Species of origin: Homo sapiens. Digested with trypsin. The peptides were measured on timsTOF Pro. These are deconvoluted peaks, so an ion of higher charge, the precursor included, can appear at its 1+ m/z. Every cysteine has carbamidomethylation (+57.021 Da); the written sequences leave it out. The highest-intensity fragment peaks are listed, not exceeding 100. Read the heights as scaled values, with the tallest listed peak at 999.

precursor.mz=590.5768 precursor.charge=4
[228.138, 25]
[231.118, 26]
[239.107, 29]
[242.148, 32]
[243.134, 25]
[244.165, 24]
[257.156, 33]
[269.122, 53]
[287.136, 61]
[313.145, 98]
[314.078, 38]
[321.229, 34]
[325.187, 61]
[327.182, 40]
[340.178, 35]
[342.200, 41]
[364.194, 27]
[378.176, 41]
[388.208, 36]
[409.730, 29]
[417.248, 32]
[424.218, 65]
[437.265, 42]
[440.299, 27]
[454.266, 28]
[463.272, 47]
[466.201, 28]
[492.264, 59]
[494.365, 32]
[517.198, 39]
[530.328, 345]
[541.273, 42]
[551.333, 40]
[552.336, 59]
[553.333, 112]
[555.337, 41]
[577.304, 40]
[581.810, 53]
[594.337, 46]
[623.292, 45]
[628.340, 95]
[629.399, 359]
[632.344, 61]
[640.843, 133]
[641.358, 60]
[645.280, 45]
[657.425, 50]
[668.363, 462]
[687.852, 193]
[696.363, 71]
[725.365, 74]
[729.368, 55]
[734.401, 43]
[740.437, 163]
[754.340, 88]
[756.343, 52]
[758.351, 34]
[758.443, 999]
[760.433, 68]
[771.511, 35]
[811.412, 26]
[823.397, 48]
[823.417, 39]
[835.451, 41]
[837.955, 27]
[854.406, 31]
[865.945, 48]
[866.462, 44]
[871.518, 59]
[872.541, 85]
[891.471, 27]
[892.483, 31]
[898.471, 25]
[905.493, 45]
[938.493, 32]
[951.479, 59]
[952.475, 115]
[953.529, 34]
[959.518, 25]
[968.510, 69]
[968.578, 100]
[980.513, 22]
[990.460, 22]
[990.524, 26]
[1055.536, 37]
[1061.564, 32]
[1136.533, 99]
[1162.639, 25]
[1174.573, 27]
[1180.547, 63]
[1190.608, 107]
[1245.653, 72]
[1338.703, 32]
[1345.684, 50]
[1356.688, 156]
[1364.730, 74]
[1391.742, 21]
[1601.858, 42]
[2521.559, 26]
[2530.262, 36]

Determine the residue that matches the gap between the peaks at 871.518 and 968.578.
Taking the difference yields 97.060, in agreement with proline (P), residue mass 97.053.

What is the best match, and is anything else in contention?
{"KPLVDDPGEKPSQPIEVLLER": "99%"}

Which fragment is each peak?
m/z 758.443: y6
m/z 668.363: b6
m/z 629.399: y5
m/z 530.328: y4
m/z 687.852: b13-NH3++
m/z 740.437: y6-H2O
m/z 553.333: b5
m/z 968.578: y8
m/z 1245.653: b12-H2O
m/z 696.363: b13++
m/z 760.433: y13-H2O++
m/z 632.344: b12++
m/z 287.136: y2-NH3
m/z 871.518: y7
m/z 552.336: int PIEVL
m/z 951.479: b9
m/z 865.945: b16++
m/z 1601.858: b15
m/z 342.200: int IEV
m/z 321.229: b3-H2O
m/z 257.156: y4-NH3++
m/z 1061.564: b10-H2O
m/z 417.248: y3
m/z 837.955: y15-NH3++
m/z 243.134: int IE
m/z 1391.742: b13

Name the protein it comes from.
Vinexin (SORBS3, O60504), residues 257 to 277.

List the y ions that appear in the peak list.
y3, y4, y5, y6, y7 and y8.

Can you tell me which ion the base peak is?
The annotation at m/z 758.443 is y6, which stands for the last 6 residues (EVLLER), charge 1+.

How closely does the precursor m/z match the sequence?
By calculation the m/z is 590.5771, which means an error of -0.6 ppm.